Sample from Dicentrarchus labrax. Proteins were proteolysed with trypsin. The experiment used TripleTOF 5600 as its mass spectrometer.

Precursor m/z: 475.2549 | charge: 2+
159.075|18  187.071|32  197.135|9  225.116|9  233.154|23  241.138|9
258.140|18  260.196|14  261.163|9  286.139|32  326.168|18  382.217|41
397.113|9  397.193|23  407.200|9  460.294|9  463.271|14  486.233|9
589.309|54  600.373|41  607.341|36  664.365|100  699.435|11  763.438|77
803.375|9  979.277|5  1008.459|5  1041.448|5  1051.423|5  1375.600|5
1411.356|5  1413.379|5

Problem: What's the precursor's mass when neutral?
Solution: 948.495 Da, which is the difference m/z − 1.00728 multiplied by 2.

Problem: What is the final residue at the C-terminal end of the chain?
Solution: It is lysine (K).

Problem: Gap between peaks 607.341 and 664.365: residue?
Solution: The spacing comes out at 57.024. That corresponds to glycine (G), residue mass 57.021.

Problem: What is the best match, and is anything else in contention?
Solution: DAVGM[Oxidation]SLIK [98%]

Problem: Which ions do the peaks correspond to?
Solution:
  159.075 a2
  187.071 b2
  258.140 a3
  260.196 y2
  286.139 b3
  382.217 y7++
  600.373 y6-CH4SO
  607.341 y5
  664.365 y6
  699.435 y7-CH4SO
  763.438 y7

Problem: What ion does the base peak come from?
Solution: For m/z 664.365, the assignment is y6: the last 6 residues (GMSLIK), charge 1+.

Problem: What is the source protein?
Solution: Glycerol-3-phosphate dehydrogenase [NAD(+)] (A0A8C4HID4), residues 120 to 128; the same sequence is also encoded elsewhere (other genes: 2).

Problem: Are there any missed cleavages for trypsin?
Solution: No site was missed.